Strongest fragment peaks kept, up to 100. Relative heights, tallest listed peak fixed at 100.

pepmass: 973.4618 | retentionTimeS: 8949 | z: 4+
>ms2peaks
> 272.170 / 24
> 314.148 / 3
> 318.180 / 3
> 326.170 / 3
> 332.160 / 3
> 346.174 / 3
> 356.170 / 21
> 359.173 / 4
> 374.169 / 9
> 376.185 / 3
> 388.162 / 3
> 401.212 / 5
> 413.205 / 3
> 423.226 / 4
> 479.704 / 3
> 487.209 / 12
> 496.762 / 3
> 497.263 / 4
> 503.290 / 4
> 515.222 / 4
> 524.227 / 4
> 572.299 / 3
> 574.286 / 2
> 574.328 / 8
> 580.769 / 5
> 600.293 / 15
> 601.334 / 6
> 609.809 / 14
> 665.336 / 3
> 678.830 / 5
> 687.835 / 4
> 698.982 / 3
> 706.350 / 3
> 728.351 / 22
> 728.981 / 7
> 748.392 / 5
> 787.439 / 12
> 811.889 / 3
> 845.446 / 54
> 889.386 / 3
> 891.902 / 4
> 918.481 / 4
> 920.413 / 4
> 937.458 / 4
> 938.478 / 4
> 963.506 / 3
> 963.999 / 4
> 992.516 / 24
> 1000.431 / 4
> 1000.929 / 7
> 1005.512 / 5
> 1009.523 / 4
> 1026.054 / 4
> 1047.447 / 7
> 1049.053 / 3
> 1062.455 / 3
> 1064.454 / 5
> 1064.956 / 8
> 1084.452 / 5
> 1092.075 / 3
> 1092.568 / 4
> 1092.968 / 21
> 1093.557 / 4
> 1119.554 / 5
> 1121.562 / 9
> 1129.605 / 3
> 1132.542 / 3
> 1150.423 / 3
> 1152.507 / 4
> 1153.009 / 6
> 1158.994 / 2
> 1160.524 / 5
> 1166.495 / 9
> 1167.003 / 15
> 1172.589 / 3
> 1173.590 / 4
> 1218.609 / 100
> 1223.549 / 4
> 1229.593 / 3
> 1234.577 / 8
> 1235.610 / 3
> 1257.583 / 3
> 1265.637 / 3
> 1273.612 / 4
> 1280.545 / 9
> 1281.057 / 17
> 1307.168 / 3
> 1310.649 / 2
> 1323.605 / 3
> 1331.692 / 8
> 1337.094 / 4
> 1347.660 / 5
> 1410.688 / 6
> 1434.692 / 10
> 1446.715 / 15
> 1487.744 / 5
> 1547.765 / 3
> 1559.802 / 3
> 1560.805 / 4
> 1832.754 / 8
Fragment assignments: {"y2 +PR": 272.17, "y3 +E": 401.21, "y6 +FSL": 748.39, "y7 +P": 845.45, "y7 2+": 423.23, "y8 +F": 992.52, "y8 2+": 496.76, "y9 +E": 1121.56, "y10 +P": 1218.61, "y10 2+": 609.81, "y11 +L": 1331.69, "y12 +D": 1446.72, "y13 +I": 1559.80, "b3 +AHF": 356.17, "b4 +M": 487.21, "b5 +I": 600.29, "b6 +Q": 728.35, "b7 2+ +P": 413.21, "b8 +L": 938.48, "b9 +A": 1009.52, "b10 +Y": 1172.59, "b12 +HT": 1410.69, "b14 2+ +PD": 811.89, "b15 2+ +C(cam)": 891.90, "b16 2+ +G": 920.41, "b17 2+ +C(cam)": 1000.43, "b18 2+ +Q": 1064.45, "b19 2+ +G": 1092.97, "b19 3+": 728.98, "b20 2+ +F": 1166.50, "b22 2+ +ID": 1280.55, "b23 2+ +L": 1337.09, "b19-NH3 2+": 1084.45, "a5": 572.30, "internal PFS-H2O": 314.15, "internal GFI": 318.18, "internal DLP": 326.17, "internal PFS": 332.16, "internal PEF": 374.17, "internal FID": 376.19, "internal PFSLE": 574.29, "y8 2+ isotope": 497.26, "b17 2+ isotope": 1000.93, "b18 2+ isotope": 1064.96, "b20 2+ isotope": 1167.00, "b10 isotope": 1173.59, "b22 2+ isotope": 1281.06, "y13 isotope": 1560.81}
Best candidate: AHFMIQPLAYHTPDC(cam)GC(cam)QGFIDLPEFPFSLEPR, probability 0.99
Formula: C178H256N44O49S3 | Calculated mass: 3889.8055 Da | Mass error: +3.2 ppm | Share of listed intensity explained: 70% | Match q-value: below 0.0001 | Observed mass: 3889.818 Da | Stretches of unproven order: A1-F3, H11-T12, P13-D14, F28-L30, P32-R33

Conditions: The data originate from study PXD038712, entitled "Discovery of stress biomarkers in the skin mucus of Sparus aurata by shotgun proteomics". The origin of the sample is Sparus aurata. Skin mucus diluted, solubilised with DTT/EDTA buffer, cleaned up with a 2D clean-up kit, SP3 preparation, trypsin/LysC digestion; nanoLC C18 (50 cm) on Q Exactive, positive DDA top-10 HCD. Sample details: material: skin mucus; treatment: hypoxia. Proteolysis was carried out with trypsin. Spectra from Q Exactive.